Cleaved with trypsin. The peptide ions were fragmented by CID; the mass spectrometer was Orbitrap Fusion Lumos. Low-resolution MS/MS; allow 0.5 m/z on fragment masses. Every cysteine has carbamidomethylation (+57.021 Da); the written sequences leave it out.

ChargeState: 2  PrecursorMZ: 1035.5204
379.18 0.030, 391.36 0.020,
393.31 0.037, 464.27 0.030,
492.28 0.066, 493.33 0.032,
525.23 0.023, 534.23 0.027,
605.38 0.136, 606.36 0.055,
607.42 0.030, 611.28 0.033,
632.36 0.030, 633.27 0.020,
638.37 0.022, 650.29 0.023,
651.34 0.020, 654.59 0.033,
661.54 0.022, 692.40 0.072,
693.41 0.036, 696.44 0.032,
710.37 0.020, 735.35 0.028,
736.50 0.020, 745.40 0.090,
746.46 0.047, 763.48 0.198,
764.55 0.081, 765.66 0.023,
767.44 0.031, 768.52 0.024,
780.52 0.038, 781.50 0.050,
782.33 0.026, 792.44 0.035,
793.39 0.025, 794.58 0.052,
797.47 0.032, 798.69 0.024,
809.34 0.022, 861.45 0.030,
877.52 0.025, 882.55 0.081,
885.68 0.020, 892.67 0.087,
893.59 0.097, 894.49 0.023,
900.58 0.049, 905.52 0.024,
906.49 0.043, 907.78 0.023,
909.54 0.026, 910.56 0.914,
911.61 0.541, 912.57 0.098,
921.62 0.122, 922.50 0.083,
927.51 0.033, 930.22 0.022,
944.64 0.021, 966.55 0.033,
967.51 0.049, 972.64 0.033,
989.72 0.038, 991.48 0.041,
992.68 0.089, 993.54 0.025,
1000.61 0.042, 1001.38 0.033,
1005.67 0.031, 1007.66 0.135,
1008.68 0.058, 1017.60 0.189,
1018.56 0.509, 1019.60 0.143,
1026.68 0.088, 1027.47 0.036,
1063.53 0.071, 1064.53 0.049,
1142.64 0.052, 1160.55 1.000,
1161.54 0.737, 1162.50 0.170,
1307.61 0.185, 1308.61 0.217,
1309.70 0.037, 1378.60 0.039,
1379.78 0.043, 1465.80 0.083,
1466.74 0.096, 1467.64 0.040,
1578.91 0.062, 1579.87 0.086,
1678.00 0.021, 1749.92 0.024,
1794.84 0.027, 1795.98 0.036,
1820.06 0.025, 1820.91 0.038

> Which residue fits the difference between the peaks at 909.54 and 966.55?
They sit 57.01 apart, and that matches glycine (G) (residue mass 57.02).

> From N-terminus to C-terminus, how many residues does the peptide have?
A total of 20 residues.

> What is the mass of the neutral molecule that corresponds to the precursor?
Neutral mass = 2 × (m/z − 1.00728) = 2069.026 Da.

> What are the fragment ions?
391.36 (y3 +DTR); 909.54 (y8); 966.55 (y9 +G); 1063.53 (y10 +P); 1160.55 (y11 +P); 1307.61 (y12 +F); 1378.60 (y13 +A); 1465.80 (y14 +S); 1578.91 (y15 +L); 1820.06 (y18 +AAV); 393.31 (b4); 492.28 (b5 +V); 605.38 (b6 +L); 692.40 (b7 +S); 763.48 (b8 +A); 910.56 (b9 +F); 1007.66 (b10 +P); 1794.84 (b18); 745.40 (b8-H2O); 892.67 (b9-H2O); 464.27 (a5); 882.55 (a9); 1026.68 (precursor-H2O^2); 606.36 (b6+i); 693.41 (b7+i); 764.55 (b8+i); 911.61 (b9+i); 1008.68 (b10+i); 1064.53 (y10+i); 1161.54 (y11+i); 1795.98 (b18+i)

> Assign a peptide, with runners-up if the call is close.
LHAAVLSAFPPGQSTSDDTR (0.99)

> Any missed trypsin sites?
None.

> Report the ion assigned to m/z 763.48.
That's b8 at m/z 763.48, in other words the first 8 residues (LHAAVLSA), charge 1+.

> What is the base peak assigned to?
m/z 1160.55, ion y11, the last 11 residues (PPGQSTSDDTR), charge 1+.

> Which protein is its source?
CRISPR-associated Cse3 family protein (H641_00664, U1FGK8), residues 25 to 44 (shared; other genes: 1).